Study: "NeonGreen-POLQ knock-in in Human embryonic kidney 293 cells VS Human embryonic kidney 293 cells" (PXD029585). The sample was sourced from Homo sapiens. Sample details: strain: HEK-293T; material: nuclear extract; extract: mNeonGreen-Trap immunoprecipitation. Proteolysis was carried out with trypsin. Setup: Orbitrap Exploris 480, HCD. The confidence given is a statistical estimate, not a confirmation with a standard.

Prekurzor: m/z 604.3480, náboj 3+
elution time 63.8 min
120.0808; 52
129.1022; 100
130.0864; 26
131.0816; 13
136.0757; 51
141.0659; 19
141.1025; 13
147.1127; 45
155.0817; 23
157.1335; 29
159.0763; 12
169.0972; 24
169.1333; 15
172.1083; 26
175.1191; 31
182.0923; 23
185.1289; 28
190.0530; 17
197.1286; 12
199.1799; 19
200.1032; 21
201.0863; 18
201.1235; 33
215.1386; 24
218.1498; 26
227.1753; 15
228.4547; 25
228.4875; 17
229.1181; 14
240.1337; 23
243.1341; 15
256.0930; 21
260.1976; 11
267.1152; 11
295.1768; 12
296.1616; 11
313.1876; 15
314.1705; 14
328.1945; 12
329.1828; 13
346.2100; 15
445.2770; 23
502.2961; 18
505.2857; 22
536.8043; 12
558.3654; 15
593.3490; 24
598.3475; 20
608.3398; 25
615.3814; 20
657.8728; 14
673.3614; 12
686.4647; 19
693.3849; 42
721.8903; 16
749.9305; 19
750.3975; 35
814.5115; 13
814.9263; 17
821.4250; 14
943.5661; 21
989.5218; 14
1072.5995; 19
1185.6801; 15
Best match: QALLAELEEQKIVQAK (prob. 99%)
PTMs: none
Chemical formula: C80H139N21O26
Mass error: +1.2 ppm
Cleavages seen: 14 of 15
Protein match: Protein MIS12 homolog (MIS12, Q9H081)
Organism: Homo sapiens
Observed mass: 1810.022 Da
Stretches of unproven order: Q1-A2
Interpreted peaks:
120.0808; 52 ?
129.1022; 100 y1-H2O
130.0864; 26 y1-NH3
131.0816; 13 ?
136.0757; 51 ?
141.0659; 19 ?
141.1025; 13 ?
147.1127; 45 y1
155.0817; 23 ?
157.1335; 29 ?
159.0763; 12 ?
169.0972; 24 ?
169.1333; 15 ?
172.1083; 26 a2
175.1191; 31 ?
182.0923; 23 b2-H2O
185.1289; 28 ?
190.0530; 17 ?
197.1286; 12 ?
199.1799; 19 ?
200.1032; 21 b2
201.0863; 18 ?
201.1235; 33 y2-NH3
215.1386; 24 ?
218.1498; 26 y2
227.1753; 15 ?
228.4547; 25 ?
228.4875; 17 ?
229.1181; 14 ?
240.1337; 23 ?
243.1341; 15 ?
256.0930; 21 ?
260.1976; 11 ?
267.1152; 11 ?
295.1768; 12 b3-H2O
296.1616; 11 b3-NH3
313.1876; 15 b3
314.1705; 14 int. LAE
328.1945; 12 ?
329.1828; 13 y3-NH3
346.2100; 15 y3
445.2770; 23 y4
502.2961; 18 ?
505.2857; 22 ?
536.8043; 12 y9^2
558.3654; 15 y5
593.3490; 24 y10^2
598.3475; 20 parent-H2O^3
608.3398; 25 b6-H2O
615.3814; 20 ?
657.8728; 14 y11^2
673.3614; 12 ?
686.4647; 19 y6
693.3849; 42 y12^2
721.8903; 16 ?
749.9305; 19 y13^2
750.3975; 35 ?
814.5115; 13 y7
814.9263; 17 ?
821.4250; 14 ?
943.5661; 21 y8
989.5218; 14 ?
1072.5995; 19 y9
1185.6801; 15 y10